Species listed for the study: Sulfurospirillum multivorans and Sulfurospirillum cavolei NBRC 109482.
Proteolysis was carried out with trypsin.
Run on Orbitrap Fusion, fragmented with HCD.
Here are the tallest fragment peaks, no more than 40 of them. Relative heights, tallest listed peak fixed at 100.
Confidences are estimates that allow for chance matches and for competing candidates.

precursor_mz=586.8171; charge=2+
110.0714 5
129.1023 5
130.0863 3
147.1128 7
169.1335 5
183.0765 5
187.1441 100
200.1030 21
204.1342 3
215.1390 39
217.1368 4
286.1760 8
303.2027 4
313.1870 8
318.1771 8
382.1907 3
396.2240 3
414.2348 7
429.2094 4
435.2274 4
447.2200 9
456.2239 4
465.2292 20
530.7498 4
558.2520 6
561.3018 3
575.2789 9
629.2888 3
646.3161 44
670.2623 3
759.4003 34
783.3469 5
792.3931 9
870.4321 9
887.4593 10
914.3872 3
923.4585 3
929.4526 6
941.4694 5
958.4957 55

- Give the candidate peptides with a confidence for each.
  1. TIAQIAQENGK [99%]

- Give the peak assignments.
  129.1023  y1-H2O
130.0863  y1-NH3
147.1128  y1
187.1441  a2
200.1030  internal-AQ
204.1342  y2
215.1390  b2
286.1760  b3
313.1870  internal-IAQ
318.1771  y3
396.2240  b4-H2O
414.2348  b4
429.2094  y4-H2O
435.2274  y8-H2O++
447.2200  y4
558.2520  y5-NH3
575.2789  y5
629.2888  y6-NH3
646.3161  y6
759.4003  y7
870.4321  y8-NH3
887.4593  y8
941.4694  y9-NH3
958.4957  y9
Likely co-fragmented peptide: LMHSNEAMLK/2 at m/z 587.29, with b3 382.1907, b7 783.3469, y7 792.3931, b8 914.3872, y8 929.4526